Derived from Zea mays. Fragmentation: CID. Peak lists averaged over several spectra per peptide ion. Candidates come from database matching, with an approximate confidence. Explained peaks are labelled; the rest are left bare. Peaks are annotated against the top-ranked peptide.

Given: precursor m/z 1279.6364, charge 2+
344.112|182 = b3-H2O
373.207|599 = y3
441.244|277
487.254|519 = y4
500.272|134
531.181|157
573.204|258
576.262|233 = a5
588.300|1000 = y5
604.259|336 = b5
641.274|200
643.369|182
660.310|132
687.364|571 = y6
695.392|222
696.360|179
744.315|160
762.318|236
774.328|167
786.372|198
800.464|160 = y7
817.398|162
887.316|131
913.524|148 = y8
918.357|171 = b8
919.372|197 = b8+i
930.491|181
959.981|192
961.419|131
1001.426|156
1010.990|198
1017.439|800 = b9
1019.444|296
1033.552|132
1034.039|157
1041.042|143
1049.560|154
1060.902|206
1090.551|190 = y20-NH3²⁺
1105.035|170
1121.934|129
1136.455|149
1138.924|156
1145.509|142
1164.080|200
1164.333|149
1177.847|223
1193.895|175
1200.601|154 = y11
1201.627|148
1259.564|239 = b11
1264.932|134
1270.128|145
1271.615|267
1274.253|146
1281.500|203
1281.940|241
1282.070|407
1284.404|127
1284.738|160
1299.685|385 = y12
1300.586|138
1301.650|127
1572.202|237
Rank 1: MTEEIGEQVQ[+0.9840]IVGDDLLVTNPTR
Probability: 0.75
Runners-up: MTEEIGEQ[+0.9840]VQIVGDDLLVTNPTR (confidence 0.25)
From protein: Enolase 2 (ENO2, P42895)
Protein's organism: Zea mays